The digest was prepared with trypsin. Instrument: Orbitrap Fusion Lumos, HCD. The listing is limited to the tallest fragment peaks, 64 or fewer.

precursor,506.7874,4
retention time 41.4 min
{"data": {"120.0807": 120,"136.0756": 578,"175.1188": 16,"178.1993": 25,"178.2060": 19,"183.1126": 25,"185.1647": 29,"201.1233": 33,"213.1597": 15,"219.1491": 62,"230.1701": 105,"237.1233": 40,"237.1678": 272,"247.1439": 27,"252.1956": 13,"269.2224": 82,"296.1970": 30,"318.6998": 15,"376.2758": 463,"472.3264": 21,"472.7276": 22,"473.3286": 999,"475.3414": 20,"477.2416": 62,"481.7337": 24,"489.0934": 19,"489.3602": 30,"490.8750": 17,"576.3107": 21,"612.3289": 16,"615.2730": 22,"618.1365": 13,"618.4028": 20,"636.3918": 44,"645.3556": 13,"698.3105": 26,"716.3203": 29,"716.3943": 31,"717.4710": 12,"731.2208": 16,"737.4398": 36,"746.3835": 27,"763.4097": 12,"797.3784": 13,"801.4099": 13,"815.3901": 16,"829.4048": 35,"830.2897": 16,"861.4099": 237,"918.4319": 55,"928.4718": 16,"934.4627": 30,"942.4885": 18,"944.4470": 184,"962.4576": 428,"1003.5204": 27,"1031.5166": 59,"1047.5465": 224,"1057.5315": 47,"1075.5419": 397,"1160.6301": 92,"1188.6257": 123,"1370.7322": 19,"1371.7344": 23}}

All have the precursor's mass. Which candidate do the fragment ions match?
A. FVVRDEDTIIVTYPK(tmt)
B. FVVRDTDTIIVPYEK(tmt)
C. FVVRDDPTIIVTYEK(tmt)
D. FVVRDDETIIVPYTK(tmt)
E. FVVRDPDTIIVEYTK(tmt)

FVVRDEDTIIVTYPK(tmt), choice A. The matched b and y ions number 13 for A, 5 for B, 3 for C, 8 for D and 3 for E.

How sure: near certain, 99%
Assigned peaks: 473.33 -> y(2); 136.08 -> immonium Y; 376.28 -> y(1); 962.46 -> b(8); 1075.54 -> b(9); 237.17 -> y(2)++; 861.41 -> b(7); 1047.55 -> a(9); 944.45 -> b(8)-H2O; 1188.63 -> b(10); 120.08 -> immonium F; 230.17 -> intact tag; 1160.63 -> a(10); 219.15 -> a(2); 1057.53 -> b(9)-H2O; 636.39 -> y(3); 737.44 -> y(4); 201.12 -> internal-VT; 934.46 -> a(8); 185.16 -> internal-IV-CO; 746.38 -> b(6); 247.14 -> b(2); 183.11 -> internal-VT-H2O; 481.73 -> b(8)++; 1371.73 -> b(12)-H2O 13C; 472.73 -> b(8)-H2O++; 1370.73 -> b(12)-H2O; 318.70 -> y(3)++; 213.16 -> internal-IV